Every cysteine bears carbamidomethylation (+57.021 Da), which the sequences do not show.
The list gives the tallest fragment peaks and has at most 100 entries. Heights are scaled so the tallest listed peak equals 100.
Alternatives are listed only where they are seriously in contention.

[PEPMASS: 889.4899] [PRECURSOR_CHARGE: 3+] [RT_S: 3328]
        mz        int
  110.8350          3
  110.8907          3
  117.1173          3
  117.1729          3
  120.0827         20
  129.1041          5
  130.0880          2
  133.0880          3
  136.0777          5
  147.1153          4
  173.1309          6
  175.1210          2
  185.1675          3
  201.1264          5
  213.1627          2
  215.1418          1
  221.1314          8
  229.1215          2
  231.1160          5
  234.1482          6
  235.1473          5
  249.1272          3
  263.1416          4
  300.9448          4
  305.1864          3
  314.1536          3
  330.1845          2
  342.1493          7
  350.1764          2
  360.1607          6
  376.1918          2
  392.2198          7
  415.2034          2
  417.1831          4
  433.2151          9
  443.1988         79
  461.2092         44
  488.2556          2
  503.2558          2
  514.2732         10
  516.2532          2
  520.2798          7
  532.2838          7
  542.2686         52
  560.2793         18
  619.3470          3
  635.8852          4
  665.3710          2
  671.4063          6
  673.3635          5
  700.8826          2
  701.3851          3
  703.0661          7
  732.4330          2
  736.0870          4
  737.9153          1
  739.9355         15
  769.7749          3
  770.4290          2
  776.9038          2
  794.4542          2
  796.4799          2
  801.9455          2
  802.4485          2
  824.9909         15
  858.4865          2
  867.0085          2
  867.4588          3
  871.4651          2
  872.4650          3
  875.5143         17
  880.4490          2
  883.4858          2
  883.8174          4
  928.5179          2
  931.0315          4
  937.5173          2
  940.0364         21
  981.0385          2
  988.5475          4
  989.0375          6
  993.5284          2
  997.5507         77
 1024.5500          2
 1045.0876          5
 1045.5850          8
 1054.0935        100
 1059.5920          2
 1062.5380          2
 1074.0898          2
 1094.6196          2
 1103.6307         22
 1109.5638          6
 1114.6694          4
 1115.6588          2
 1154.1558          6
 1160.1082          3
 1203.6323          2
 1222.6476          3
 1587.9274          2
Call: (pyro)-QTFTVIDETGIHARPATLLVQSASK, 99%
Mass error: +15.1 ppm
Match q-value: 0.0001
Neutral mass: 2665.448 Da
Stretches of unproven order: Q1-F3, P15-L18
Fragment annotation:
147.1153 y1
234.1482 y2
305.1864 y3
392.2198 y4
520.2798 y5
619.3470 y6
732.4330 y7
1114.6694 y11
635.8852 y12²⁺
671.4063 y13²⁺
739.9355 y14²⁺
796.4799 y15²⁺
824.9909 y16²⁺
875.5143 y17²⁺
940.0364 y18²⁺
997.5507 y19²⁺
1054.0935 y20²⁺
1103.6307 y21²⁺
1154.1558 y22²⁺
769.7749 y22³⁺
360.1607 b3
461.2092 b4
560.2793 b5
673.3635 b6
776.9038 b14²⁺
1024.5500 b19²⁺
1074.0898 b20²⁺
129.1041 y1-H2O
130.0880 y1-NH3
503.2558 y5-NH3
867.0085 y17-NH3²⁺
931.0315 y18-H2O²⁺
988.5475 y19-H2O²⁺
989.0375 y19-NH3²⁺
1045.0876 y20-H2O²⁺
1045.5850 y20-NH3²⁺
1094.6196 y21-H2O²⁺
342.1493 b3-H2O
443.1988 b4-H2O
542.2686 b5-H2O
433.2151 a4
532.2838 a5
883.4858 p-H2O³⁺
883.8174 p-NH3³⁺
173.1309 int(TV-CO)
185.1675 int(VI-CO)
201.1264 int(TV)
213.1627 int(VI)
215.1418 int(TL)
221.1314 int(TF-CO)
229.1215 int(ID)
231.1160 int(TF-H2O)
249.1272 int(TF)
120.0827 Imm-F
Looks chimeric with: VYSPTDEDKVVNVIGNAYLEDTVK/3 at m/z 890.13, with b2 263.1416, b3 350.1764, y7 867.4588, y10 1109.5638, y11 1222.6476

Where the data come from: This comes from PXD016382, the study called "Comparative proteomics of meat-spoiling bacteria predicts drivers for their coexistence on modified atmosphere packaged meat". The sample: material: bacterial cells; medium: meat simulation medium; time: exponential growth phase. Protein digestion was performed with trypsin. Recorded with HCD fragmentation (instrument: Q Exactive HF-X).